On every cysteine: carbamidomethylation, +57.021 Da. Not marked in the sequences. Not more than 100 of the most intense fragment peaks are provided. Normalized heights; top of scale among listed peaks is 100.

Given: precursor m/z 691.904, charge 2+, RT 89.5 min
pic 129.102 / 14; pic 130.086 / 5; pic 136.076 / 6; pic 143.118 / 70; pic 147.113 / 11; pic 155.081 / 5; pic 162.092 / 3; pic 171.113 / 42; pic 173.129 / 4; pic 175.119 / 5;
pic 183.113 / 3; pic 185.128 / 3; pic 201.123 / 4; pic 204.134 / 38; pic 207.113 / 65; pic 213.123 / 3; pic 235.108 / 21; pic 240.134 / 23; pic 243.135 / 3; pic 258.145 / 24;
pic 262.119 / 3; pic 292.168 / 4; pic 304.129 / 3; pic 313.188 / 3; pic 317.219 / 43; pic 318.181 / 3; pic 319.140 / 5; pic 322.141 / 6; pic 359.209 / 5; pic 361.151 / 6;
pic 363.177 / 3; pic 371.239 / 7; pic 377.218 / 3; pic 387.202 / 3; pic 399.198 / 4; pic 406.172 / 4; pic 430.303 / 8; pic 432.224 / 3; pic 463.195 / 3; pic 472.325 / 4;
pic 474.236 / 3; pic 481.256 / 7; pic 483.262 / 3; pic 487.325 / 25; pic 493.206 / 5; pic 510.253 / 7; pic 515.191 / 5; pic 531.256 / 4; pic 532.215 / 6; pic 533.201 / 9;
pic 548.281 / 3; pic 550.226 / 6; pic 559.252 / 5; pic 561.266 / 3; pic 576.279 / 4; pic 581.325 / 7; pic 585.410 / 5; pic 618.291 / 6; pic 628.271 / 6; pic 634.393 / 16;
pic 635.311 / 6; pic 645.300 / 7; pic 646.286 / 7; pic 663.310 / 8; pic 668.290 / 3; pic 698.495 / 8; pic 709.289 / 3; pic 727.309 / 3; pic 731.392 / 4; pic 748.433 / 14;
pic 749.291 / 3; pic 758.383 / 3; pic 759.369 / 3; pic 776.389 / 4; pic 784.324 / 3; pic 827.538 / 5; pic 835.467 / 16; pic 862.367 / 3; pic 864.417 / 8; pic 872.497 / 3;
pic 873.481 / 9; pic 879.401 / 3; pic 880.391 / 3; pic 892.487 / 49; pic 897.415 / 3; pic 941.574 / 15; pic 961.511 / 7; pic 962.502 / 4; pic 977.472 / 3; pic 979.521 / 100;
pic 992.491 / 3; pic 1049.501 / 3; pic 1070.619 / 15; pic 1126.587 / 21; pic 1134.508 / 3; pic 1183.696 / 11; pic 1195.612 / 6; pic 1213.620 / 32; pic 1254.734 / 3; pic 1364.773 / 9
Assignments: 175.12 -> y_1 +R, 472.33 -> y_4 +VVV, 585.41 -> y_5 +L, 698.50 -> y_6 +L, 827.54 -> y_7 +E, 941.57 -> y_8 +N, 1070.62 -> y_9 +E, 1183.70 -> y_10 +L, 1254.73 -> y_11 +A, 313.19 -> b_3 +QAL, 668.29 -> b_6-NH3
Match: QALENELLVVVR
Est. probability: 0.90
Bond coverage: 9 of 11
Observed mass: 1381.793 Da
Stretches of unproven order: none

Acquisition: Sample details: organism: Cuerna striata; material: spermatostyles (pooled from several males); extract: SDS-PAGE gel slice, in-gel tryptic digest; fraction: gel slice 2. Protease: trypsin. Spectrometer: Orbitrap Fusion Lumos.